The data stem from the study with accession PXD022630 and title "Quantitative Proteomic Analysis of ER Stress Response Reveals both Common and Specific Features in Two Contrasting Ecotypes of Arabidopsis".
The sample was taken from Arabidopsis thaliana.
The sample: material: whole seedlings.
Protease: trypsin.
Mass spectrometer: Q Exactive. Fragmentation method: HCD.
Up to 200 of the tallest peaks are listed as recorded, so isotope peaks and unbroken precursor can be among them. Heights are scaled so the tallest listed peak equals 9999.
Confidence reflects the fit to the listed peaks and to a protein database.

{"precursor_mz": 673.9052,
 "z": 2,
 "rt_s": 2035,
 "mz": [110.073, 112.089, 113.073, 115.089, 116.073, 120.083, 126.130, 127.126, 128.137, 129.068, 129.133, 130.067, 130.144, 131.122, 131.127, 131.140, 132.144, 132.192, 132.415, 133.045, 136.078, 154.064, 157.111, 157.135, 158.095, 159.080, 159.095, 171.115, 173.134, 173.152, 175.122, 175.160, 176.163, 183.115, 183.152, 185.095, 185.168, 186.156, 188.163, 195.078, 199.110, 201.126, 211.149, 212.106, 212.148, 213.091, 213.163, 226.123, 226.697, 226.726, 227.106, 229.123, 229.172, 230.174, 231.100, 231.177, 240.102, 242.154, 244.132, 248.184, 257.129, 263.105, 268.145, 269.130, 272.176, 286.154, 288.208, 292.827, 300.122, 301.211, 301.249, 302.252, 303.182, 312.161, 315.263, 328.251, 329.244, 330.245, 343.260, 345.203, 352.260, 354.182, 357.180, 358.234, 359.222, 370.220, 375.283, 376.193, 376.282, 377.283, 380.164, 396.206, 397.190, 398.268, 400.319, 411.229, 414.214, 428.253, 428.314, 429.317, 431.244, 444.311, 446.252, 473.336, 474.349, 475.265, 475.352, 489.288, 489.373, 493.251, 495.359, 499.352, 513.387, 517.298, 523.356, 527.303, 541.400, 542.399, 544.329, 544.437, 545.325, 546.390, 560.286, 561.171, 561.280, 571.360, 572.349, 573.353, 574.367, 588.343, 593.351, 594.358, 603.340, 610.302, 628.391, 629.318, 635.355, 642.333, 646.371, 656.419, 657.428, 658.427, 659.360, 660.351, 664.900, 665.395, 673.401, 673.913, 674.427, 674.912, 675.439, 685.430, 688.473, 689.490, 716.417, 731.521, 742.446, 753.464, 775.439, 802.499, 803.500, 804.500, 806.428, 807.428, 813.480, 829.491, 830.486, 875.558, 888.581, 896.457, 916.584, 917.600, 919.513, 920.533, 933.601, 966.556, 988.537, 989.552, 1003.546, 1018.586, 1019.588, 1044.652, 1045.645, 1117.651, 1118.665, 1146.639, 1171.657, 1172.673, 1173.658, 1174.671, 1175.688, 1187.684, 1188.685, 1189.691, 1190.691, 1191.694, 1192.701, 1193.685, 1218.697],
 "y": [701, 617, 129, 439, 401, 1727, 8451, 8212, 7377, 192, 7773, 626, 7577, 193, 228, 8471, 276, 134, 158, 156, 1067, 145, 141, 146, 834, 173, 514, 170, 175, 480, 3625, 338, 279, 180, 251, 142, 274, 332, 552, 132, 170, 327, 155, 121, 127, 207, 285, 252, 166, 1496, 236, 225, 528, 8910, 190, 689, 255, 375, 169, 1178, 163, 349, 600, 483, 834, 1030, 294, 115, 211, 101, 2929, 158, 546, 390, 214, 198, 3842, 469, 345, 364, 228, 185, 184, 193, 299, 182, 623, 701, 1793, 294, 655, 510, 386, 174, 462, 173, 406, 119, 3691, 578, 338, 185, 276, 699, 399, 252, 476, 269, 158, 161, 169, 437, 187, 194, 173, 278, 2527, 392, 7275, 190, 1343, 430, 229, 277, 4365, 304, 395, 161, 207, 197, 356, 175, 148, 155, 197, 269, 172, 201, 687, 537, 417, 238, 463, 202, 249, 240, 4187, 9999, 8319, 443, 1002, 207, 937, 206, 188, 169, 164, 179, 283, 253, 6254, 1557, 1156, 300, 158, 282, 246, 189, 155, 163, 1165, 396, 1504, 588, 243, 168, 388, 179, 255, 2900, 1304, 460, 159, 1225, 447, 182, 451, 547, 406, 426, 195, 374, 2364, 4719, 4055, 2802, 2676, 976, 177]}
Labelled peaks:
| m/z | ion |
|---|---|
| 175.122 | y1 +R |
| 303.182 | y2 +Q |
| 431.244 | y3 +Q |
| 544.329 | y4 +L |
| 659.360 | y5 +D |
| 806.428 | y6 +F |
| 919.513 | y7 +I |
| 1018.586 | y8 +V |
| 329.244 | b1 +(tmt)-V |
| 428.314 | b2 +V |
| 541.400 | b3 +I |
| 688.473 | b4 +F |
| 803.500 | b5 +D |
| 916.584 | b6 +L |
| 1044.652 | b7 +Q |
| 157.111 | y1-H2O |
| 158.095 | y1-NH3 |
| 286.154 | y2-NH3 |
| 414.214 | y3-NH3 |
| 527.303 | y4-NH3 |
| 642.333 | y5-NH3 |
| 301.249 | a1 |
| 400.319 | a2 |
| 888.581 | a6 |
| 673.913 | precursor 2+ |
| 185.168 | VI-CO internal |
| 201.126 | DL-CO internal |
| 213.163 | VI internal |
| 229.123 | DL internal |
| 242.154 | LQ internal |
| 257.129 | QQ internal |
| 263.105 | FD internal |
| 357.180 | DLQ internal |
| 370.220 | LQQ internal |
| 376.193 | IFD internal |
| 475.265 | VIFD internal |
| 112.089 | Imm-R-NH3 |
| 120.083 | Imm-F |
| 230.174 | tag ion |
| 126.130 | reporter |
| 127.126 | reporter |
| 128.137 | reporter |
| 129.133 | reporter |
| 130.144 | reporter |
| 131.140 | reporter |
| 132.144 | reporter M+1 |
| 231.177 | tag ion M+1 |
| 302.252 | a1 M+1 |
| 330.245 | b1 M+1 |
| 429.317 | b2 M+1 |
| 542.399 | b3 M+1 |
| 545.325 | y4 M+1 |
| 804.500 | b5 M+1 |
| 807.428 | y6 M+1 |
| 917.600 | b6 M+1 |
| 1019.588 | y8 M+1 |
| 1045.645 | b7 M+1 |
Sequences that fit:
* (tmt)-VVIFDLQQR (0.90)
PTMs: a TMT 6/10/11-plex tag on the N-terminus; Molecular formula: C59[13C]4H104N15[15N]O16; Theoretical neutral mass: 1345.7921 Da; Error: +2.8 ppm; Bonds covered: 8 of 8; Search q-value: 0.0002; Observed mass: 1345.796 Da; Order taken from the database: none